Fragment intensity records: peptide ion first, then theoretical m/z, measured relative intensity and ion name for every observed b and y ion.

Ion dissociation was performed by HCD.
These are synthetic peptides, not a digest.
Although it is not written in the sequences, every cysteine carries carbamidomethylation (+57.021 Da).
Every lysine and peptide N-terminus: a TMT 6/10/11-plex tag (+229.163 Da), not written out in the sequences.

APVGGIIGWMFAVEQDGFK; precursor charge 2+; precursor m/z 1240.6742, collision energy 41
301.207  1.00 (b_1)
376.276  0.53 (y_1)
398.260  0.22 (b_2)
497.328  0.16 (b_3)
523.344  0.12 (y_2)
554.350  0.18 (b_4)
580.366  0.77 (y_3)
611.371  0.60 (b_5)
695.393  0.13 (y_4)
724.456  0.33 (b_6)
823.451  0.05 (y_5)
837.540  0.12 (b_7)
894.561  0.17 (b_8)
952.494  0.07 (y_6)
1051.562  0.04 (y_7)
1080.640  0.06 (b_9)
1122.599  0.03 (y_8)
1211.681  0.03 (b_10)

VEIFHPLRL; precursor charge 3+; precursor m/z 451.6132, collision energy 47
288.203  0.11 (y_2)
329.239  0.31 (b_1)
401.287  0.06 (y_3)
458.281  1.00 (b_2)
498.340  0.23 (y_4)
571.365  0.15 (b_3)
635.399  0.02 (y_5)
718.434  0.02 (b_4)

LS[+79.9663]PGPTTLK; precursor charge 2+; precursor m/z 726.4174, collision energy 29
343.254  0.22 (b_1)
376.276  0.23 (y_1)
394.758  0.02 (y_5^2)
471.795  0.03 (y_7^2)
489.360  0.09 (y_2)
510.253  0.43 (b_2)
590.407  0.08 (y_3)
664.327  0.11 (b_4)
691.455  0.02 (y_4)
788.508  0.18 (y_5)
845.529  0.06 (y_6)
942.582  1.00 (y_7)
1109.581  0.01 (y_8)

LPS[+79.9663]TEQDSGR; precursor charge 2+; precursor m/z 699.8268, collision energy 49
175.119  0.52 (y_1)
232.140  0.11 (y_2)
319.172  1.00 (y_3)
343.254  0.57 (b_1)
434.199  0.05 (y_4)
440.307  0.01 (b_2)
562.258  0.10 (y_5)
691.301  0.04 (y_6)
792.348  0.03 (y_7)

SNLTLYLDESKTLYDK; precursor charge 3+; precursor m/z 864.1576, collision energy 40
317.202  0.21 (b_1)
376.276  1.00 (y_1)
431.245  0.28 (b_2)
491.303  0.11 (y_2)
544.329  0.23 (b_3)
613.381  0.04 (y_6^2)
645.377  0.37 (b_4)
654.366  0.15 (y_3)
656.897  0.07 (y_7^2)
721.419  0.12 (y_8^2)
758.461  0.26 (b_5)
767.450  0.11 (y_4)
778.932  0.03 (y_9^2)
861.988  0.04 (b_11^2)
868.498  0.15 (y_5)
912.511  0.04 (b_12^2)
917.006  0.04 (y_11^2)
921.524  0.17 (b_6)
1034.608  0.07 (b_7)
1050.585  0.04 (b_14^2)
1108.099  0.04 (b_15^2)
1149.635  0.14 (b_8)

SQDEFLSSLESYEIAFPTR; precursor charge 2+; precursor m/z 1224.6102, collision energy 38
175.119  0.23 (y_1)
317.202  0.28 (b_1)
373.219  0.31 (y_3)
445.261  0.18 (b_2)
520.288  0.16 (y_4)
560.288  1.00 (b_3)
591.325  0.20 (y_5)
689.330  0.60 (b_4)
704.409  0.31 (y_6)
833.452  0.08 (y_7)
836.399  0.46 (b_5)
949.483  0.28 (b_6)
996.515  0.06 (y_8)
1036.515  0.17 (b_7)
1083.547  0.25 (y_9)
1123.547  0.12 (b_8)
1212.589  0.12 (y_10)
1236.631  0.07 (b_9)
1325.674  0.06 (y_11)
1412.706  0.13 (y_12)
1499.738  0.13 (y_13)
1612.822  0.09 (y_14)

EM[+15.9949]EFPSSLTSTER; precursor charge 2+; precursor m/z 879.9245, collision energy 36
175.119  0.63 (y_1)
304.162  0.03 (y_2)
359.213  0.60 (b_1)
405.209  0.07 (y_3)
492.241  0.10 (y_4)
506.248  0.03 (b_2)
593.289  0.10 (y_5)
635.291  0.23 (b_3)
706.373  0.10 (y_6)
782.359  0.30 (b_4)
793.405  0.13 (y_7)
880.437  1.00 (y_8)
966.444  0.03 (b_6)
977.490  0.93 (y_9)
1053.476  0.03 (b_7)
1124.558  0.47 (y_10)
1166.560  0.03 (b_8)
1253.601  0.17 (y_11)

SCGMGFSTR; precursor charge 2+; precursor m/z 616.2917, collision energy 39
175.119  1.00 (y_1)
276.167  0.14 (y_2)
317.202  0.29 (b_1)
363.199  0.10 (y_3)
477.233  0.13 (b_2)
510.267  0.05 (y_4)
534.254  0.36 (b_3)
567.289  0.13 (y_5)
665.295  0.33 (b_4)
698.329  0.05 (y_6)
722.316  0.69 (b_5)
755.350  0.15 (y_7)
869.385  0.30 (b_6)
915.381  0.18 (y_8)
956.417  0.19 (b_7)

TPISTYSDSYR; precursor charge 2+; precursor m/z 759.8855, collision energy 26
175.119  0.16 (y_1)
331.218  0.84 (b_1)
338.182  0.02 (y_2)
425.214  0.58 (y_3)
541.355  0.07 (b_3)
594.780  0.05 (y_10^2)
627.273  0.02 (y_5)
628.387  0.05 (b_4)
729.434  0.04 (b_5)
790.337  0.03 (y_6)
891.384  0.04 (y_7)
892.498  0.04 (b_6)
978.416  0.11 (y_8)
1091.500  0.03 (y_9)
1094.557  0.44 (b_8)
1181.589  0.08 (b_9)
1188.553  1.00 (y_10)
1344.652  0.08 (b_10)

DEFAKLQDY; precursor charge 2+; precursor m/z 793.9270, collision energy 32
345.197  0.16 (b_1)
474.240  0.16 (b_2)
525.305  0.20 (b_5^2)
581.847  0.16 (b_6^2)
621.308  0.10 (b_3)
645.877  0.29 (b_7^2)
692.345  0.12 (b_4)
703.390  1.00 (b_8^2)
895.509  0.12 (y_5)
966.546  0.08 (y_6)
1049.603  0.04 (b_5)
1113.614  0.08 (y_7)
1242.657  0.08 (y_8)

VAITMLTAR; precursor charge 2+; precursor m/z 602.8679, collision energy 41
175.119  1.00 (y_1)
246.156  0.17 (y_2)
329.239  0.57 (b_1)
347.204  0.09 (y_3)
400.276  0.59 (b_2)
460.288  0.08 (y_4)
513.360  0.49 (b_3)
591.328  0.12 (y_5)
614.407  0.95 (b_4)
692.376  0.22 (y_6)
745.448  0.69 (b_5)
805.460  0.18 (y_7)
858.532  0.22 (b_6)
876.497  0.60 (y_8)
959.580  0.08 (b_7)

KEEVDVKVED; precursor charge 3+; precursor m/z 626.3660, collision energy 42
134.045  0.01 (y_1)
263.087  0.01 (y_2)
294.218  0.07 (b_1^2)
358.739  0.17 (b_2^2)
423.260  0.33 (b_3^2)
472.794  0.06 (b_4^2)
530.308  1.00 (b_5^2)
579.842  0.10 (b_6^2)
587.428  0.05 (b_1)
716.471  0.05 (b_2)
719.414  0.10 (y_4)
758.471  0.02 (b_7^2)
818.482  0.13 (y_5)
845.513  0.07 (b_3)
933.509  0.06 (y_6)
944.582  0.03 (b_4)
1032.578  0.03 (y_7)
1059.609  0.22 (b_5)
1158.677  0.05 (b_6)
1161.620  0.02 (y_8)
1290.663  0.03 (y_9)

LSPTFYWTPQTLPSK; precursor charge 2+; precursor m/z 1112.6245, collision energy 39
343.254  0.30 (b_1)
376.276  0.19 (y_1)
430.286  0.37 (b_2)
463.308  0.05 (y_2)
560.361  1.00 (y_3)
628.387  0.13 (b_4)
673.445  0.14 (y_4)
774.492  0.10 (y_5)
775.455  0.24 (b_5)
902.551  0.02 (y_6)
938.518  0.28 (b_6)
999.604  0.32 (y_7)
1100.651  0.06 (y_8)
1124.598  0.13 (b_7)
1225.646  0.16 (b_8)
1286.731  0.03 (y_9)
1449.794  0.01 (y_10)
1450.757  0.02 (b_10)
1551.804  0.01 (b_11)

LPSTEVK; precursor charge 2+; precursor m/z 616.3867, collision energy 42
343.254  1.00 (b_1)
376.276  0.78 (y_1)
440.307  0.03 (b_2)
445.263  0.04 (y_6^2)
475.344  0.41 (y_2)
527.339  0.05 (b_3)
604.387  0.14 (y_3)
628.387  0.03 (b_4)
705.434  0.13 (y_4)
757.429  0.14 (b_5)
792.466  0.15 (y_5)
856.498  0.04 (b_6)
889.519  0.78 (y_6)